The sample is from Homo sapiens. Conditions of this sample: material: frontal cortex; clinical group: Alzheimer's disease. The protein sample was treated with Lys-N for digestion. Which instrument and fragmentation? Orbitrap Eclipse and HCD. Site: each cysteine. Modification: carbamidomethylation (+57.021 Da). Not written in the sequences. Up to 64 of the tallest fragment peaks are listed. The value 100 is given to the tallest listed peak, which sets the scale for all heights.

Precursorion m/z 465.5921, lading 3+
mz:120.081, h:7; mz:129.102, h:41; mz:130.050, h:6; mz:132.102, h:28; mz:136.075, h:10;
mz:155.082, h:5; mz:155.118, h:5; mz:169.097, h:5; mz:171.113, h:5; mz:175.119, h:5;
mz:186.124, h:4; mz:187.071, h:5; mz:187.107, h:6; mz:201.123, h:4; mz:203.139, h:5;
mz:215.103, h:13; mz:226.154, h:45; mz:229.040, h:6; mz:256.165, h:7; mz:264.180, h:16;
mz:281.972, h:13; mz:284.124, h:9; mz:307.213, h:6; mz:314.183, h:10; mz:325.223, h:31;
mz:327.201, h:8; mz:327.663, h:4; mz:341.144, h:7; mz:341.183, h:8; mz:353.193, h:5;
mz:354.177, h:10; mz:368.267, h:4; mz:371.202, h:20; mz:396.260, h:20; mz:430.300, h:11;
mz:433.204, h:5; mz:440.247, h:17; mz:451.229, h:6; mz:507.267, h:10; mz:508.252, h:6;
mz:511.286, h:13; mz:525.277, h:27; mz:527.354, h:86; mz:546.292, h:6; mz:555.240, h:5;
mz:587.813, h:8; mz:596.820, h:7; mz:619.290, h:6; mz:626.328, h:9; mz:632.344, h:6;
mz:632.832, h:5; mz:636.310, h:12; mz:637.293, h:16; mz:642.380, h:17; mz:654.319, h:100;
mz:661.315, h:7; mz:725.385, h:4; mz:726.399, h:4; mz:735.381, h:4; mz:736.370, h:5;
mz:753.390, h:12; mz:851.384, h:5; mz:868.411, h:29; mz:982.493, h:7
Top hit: KGQGPGEVDPKVAL
Chance of being right: 99%
PTMs: none
Elemental formula: C61H103N17O20
Calculated monoisotopic mass: 1393.7565 Da
Error: -1.5 ppm
Share of listed intensity explained: 78%
Backbone bonds with an ion: 10 of 13
Protein: NADH dehydrogenase [ubiquinone] 1 beta subcomplex subunit 7 (NDUFB7, P17568)
Position in protein: 124-137
Species: Homo sapiens
Observed mass: 1393.754 Da
Order taken from the database: K1-G2, P5-G6, K11-V12
Matched peaks:
mz:120.081, h:7, label:none; mz:129.102, h:41, label:none; mz:130.050, h:6, label:none; mz:132.102, h:28, label:y1; mz:136.075, h:10, label:none;
mz:155.082, h:5, label:int(GP); mz:155.118, h:5, label:none; mz:169.097, h:5, label:b2-NH3; mz:171.113, h:5, label:int(VA); mz:175.119, h:5, label:none;
mz:186.124, h:4, label:b2; mz:187.071, h:5, label:int(GE); mz:187.107, h:6, label:int(VD-CO); mz:201.123, h:4, label:none; mz:203.139, h:5, label:y2;
mz:215.103, h:13, label:int(VD); mz:226.154, h:45, label:int(PK); mz:229.040, h:6, label:none; mz:256.165, h:7, label:none; mz:264.180, h:16, label:y5^2;
mz:281.972, h:13, label:none; mz:284.124, h:9, label:int(PGE); mz:307.213, h:6, label:none; mz:314.183, h:10, label:b3; mz:325.223, h:31, label:int(PKV);
mz:327.201, h:8, label:none; mz:327.663, h:4, label:b7^2; mz:341.144, h:7, label:int(GPGE); mz:341.183, h:8, label:int(DPK); mz:353.193, h:5, label:b4-H2O;
mz:354.177, h:10, label:b4-NH3; mz:368.267, h:4, label:none; mz:371.202, h:20, label:b4; mz:396.260, h:20, label:int(PKVA); mz:430.300, h:11, label:y4;
mz:433.204, h:5, label:none; mz:440.247, h:17, label:int(VDPK); mz:451.229, h:6, label:b5-NH3; mz:507.267, h:10, label:b6-H2O; mz:508.252, h:6, label:b6-NH3;
mz:511.286, h:13, label:none; mz:525.277, h:27, label:b6; mz:527.354, h:86, label:y5; mz:546.292, h:6, label:none; mz:555.240, h:5, label:none;
mz:587.813, h:8, label:b12-H2O^2; mz:596.820, h:7, label:b12^2; mz:619.290, h:6, label:none; mz:626.328, h:9, label:a7; mz:632.344, h:6, label:b13^2;
mz:632.832, h:5, label:none; mz:636.310, h:12, label:b7-H2O; mz:637.293, h:16, label:b7-NH3; mz:642.380, h:17, label:y6; mz:654.319, h:100, label:b7;
mz:661.315, h:7, label:none; mz:725.385, h:4, label:none; mz:726.399, h:4, label:none; mz:735.381, h:4, label:b8-H2O; mz:736.370, h:5, label:b8-NH3;
mz:753.390, h:12, label:b8; mz:851.384, h:5, label:b9-NH3; mz:868.411, h:29, label:b9; mz:982.493, h:7, label:none